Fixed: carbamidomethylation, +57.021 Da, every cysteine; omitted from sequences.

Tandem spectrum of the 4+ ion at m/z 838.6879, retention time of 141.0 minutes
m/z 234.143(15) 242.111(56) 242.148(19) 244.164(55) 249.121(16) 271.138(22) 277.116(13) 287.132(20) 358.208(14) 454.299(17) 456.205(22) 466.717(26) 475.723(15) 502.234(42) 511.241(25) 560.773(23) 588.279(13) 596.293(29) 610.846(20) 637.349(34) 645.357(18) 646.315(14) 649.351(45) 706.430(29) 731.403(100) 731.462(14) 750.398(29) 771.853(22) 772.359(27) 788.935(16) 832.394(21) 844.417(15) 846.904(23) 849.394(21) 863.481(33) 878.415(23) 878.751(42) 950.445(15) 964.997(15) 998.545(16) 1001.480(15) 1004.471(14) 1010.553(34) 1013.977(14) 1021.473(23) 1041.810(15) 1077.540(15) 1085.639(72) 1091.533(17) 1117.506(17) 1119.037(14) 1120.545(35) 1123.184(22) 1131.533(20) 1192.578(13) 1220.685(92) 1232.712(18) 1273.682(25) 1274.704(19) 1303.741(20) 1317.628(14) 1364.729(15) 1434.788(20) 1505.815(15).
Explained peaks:
| m/z | ion |
|---|---|
| 242.148 | internal-AVA |
| 244.164 | y2+ |
| 271.138 | b3+ |
| 454.299 | y4+ |
| 466.717 | b9-H2O++ |
| 475.723 | b9++ |
| 502.234 | b10-H2O++ |
| 511.241 | b10++ |
| 560.773 | b11++ |
| 596.293 | b12++ |
| 788.935 | y15++ |
| 849.394 | b8+ |
| 950.445 | b9+ |
| 1021.473 | b10+ |
| 1085.639 | y10+ |
| 1120.545 | b11+ |
| 1232.712 | y11+ |
| 1303.741 | y12+ |
| 1434.788 | y13+ |
| 1505.815 | y14+ |
Best hit: AAQHQANQTAVAAQAAATAAAMAFPHGVLQPLPK (90%)
PTMs: none; Formula: C147H235N45O43S; Calculated mass: 3350.7306 Da; Matched intensity: 33%; Bond coverage: 14 of 33; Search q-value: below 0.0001; From protein: Muscleblind-like splicing regulator 2 (MBNL2, A0A671WSV9); Protein positions: 247-280; Observed mass: 3350.722 Da; Order taken from the database: A1-Q3, H4-Q8, A13-A19, P25-Q30, P31-L32, P33-K34

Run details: The origin of the sample is Sparus aurata. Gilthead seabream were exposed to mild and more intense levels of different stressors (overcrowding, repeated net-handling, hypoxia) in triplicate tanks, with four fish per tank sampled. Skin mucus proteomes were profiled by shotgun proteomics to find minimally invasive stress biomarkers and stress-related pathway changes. Conditions of this sample: material: skin mucus; treatment: repeated net-handling. enzyme=trypsin. Which instrument? Q Exactive.